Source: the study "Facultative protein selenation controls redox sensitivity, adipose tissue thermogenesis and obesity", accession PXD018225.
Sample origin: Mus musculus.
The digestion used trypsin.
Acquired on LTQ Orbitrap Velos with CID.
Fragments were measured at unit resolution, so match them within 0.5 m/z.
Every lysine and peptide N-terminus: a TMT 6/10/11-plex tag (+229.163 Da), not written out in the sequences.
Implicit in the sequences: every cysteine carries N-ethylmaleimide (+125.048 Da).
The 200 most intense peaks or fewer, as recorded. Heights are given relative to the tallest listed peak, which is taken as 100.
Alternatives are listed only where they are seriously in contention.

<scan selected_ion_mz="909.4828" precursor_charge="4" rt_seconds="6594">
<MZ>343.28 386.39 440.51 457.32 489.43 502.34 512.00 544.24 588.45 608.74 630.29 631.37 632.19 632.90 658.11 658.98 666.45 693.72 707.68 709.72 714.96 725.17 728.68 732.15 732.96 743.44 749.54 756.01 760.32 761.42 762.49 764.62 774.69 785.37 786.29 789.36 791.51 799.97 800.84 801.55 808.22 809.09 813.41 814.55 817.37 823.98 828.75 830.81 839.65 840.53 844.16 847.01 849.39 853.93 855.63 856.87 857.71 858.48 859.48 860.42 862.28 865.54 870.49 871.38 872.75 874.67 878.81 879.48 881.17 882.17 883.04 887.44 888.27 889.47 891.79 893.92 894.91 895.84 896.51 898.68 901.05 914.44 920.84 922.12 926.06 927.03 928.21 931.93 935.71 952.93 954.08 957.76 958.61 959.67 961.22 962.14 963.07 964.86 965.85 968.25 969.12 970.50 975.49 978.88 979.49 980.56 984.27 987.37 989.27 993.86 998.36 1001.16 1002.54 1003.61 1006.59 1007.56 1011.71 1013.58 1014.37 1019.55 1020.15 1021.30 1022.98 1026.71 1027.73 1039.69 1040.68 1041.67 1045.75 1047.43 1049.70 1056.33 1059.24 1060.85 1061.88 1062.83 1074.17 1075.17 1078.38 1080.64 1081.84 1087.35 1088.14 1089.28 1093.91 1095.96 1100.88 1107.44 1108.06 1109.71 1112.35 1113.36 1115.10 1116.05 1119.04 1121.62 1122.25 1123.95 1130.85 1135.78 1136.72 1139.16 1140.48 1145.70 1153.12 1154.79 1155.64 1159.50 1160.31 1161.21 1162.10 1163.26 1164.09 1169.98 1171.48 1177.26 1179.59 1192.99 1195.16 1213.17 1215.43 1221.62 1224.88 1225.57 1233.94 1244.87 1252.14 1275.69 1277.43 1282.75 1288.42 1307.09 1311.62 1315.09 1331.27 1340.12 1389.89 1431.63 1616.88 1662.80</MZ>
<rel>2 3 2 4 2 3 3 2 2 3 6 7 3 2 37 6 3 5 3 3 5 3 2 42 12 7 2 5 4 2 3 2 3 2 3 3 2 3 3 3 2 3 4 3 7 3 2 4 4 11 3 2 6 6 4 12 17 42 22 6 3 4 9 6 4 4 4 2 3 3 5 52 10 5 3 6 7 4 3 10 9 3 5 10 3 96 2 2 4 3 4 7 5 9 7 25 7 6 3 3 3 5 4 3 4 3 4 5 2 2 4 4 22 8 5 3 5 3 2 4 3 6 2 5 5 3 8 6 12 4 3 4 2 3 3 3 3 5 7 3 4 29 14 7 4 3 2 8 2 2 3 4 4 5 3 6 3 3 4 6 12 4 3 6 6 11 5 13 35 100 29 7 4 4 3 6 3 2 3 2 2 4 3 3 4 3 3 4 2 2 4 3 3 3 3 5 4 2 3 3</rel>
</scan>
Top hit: SSILLDVKPWDDETDMTKLEECVR (98%)
Calculated mass: 3633.8879 Da
Precursor mass error: +3.9 ppm
Explained intensity: 27%
Bond coverage: 7 of 23
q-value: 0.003
Peak identities: 502.34: y3, 631.37: y4, 632.19: y4 isotope, 658.11: b8²⁺, 732.15: y9²⁺, 760.32: y5, 761.42: y5 isotope, 840.53: b6-H2O, 856.87: b11²⁺, 858.48: b6, 859.48: b6 isotope, 962.14: y13²⁺, 1002.54: b20³⁺ or y20³⁺, 1087.35: b15²⁺, 1161.21: y16²⁺